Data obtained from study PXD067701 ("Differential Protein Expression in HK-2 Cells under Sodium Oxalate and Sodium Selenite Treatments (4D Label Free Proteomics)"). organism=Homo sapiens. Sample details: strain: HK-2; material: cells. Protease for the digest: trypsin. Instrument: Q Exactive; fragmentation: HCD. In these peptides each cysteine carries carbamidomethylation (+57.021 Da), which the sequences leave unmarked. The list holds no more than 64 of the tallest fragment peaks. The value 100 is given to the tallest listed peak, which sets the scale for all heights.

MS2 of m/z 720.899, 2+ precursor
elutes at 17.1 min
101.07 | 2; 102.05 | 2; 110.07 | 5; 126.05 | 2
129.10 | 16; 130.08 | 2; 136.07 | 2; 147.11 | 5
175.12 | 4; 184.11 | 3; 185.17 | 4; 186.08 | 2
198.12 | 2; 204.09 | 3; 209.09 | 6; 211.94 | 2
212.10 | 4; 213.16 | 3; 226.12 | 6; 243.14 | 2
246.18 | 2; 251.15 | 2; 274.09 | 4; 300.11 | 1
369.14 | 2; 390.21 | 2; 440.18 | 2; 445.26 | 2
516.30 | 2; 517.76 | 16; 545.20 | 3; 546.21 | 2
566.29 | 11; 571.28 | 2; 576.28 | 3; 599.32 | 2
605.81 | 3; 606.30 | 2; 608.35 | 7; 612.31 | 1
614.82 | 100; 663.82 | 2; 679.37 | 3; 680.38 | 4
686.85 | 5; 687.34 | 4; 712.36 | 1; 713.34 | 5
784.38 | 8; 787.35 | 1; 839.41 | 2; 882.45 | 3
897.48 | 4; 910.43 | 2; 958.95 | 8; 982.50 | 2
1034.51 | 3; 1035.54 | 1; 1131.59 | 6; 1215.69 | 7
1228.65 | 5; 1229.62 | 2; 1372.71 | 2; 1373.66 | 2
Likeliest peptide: IVPPHLAHGESGAR
ID confidence: almost certain, 99%
Share of listed intensity explained: 56%
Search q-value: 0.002
Protein: Peptidyl-prolyl cis-trans isomerase FKBP10 (FKBP10, Q96AY3)
Peptide ends: one end was not made by the enzyme
Order not fixed by the main ion series: I1-V2, G9-E10, S11-A13
Labelled peaks:
101.07 | 2 "?"; 102.05 | 2 "?"; 110.07 | 5 "Imm-H"; 126.05 | 2 "?"
129.10 | 16 "?"; 130.08 | 2 "?"; 136.07 | 2 "?"; 147.11 | 5 "?"
175.12 | 4 "y1"; 184.11 | 3 "?"; 185.17 | 4 "a2"; 186.08 | 2 "?"
198.12 | 2 "?"; 204.09 | 3 "?"; 209.09 | 6 "?"; 211.94 | 2 "?"
212.10 | 4 "?"; 213.16 | 3 "b2"; 226.12 | 6 "?"; 243.14 | 2 "?"
246.18 | 2 "?"; 251.15 | 2 "?"; 274.09 | 4 "?"; 300.11 | 1 "?"
369.14 | 2 "?"; 390.21 | 2 "y4"; 440.18 | 2 "?"; 445.26 | 2 "?"
516.30 | 2 "int(PPHLA)"; 517.76 | 16 "y10 2+"; 545.20 | 3 "?"; 546.21 | 2 "?"
566.29 | 11 "y11 2+"; 571.28 | 2 "?"; 576.28 | 3 "y6"; 599.32 | 2 "?"
605.81 | 3 "y12-H2O 2+"; 606.30 | 2 "y12-NH3 2+"; 608.35 | 7 "?"; 612.31 | 1 "?"
614.82 | 100 "y12 2+"; 663.82 | 2 "?"; 679.37 | 3 "?"; 680.38 | 4 "?"
686.85 | 5 "?"; 687.34 | 4 "?"; 712.36 | 1 "?"; 713.34 | 5 "y7"
784.38 | 8 "y8"; 787.35 | 1 "?"; 839.41 | 2 "?"; 882.45 | 3 "?"
897.48 | 4 "y9"; 910.43 | 2 "?"; 958.95 | 8 "?"; 982.50 | 2 "?"
1034.51 | 3 "y10"; 1035.54 | 1 "?"; 1131.59 | 6 "y11"; 1215.69 | 7 "?"
1228.65 | 5 "y12"; 1229.62 | 2 "?"; 1372.71 | 2 "?"; 1373.66 | 2 "?"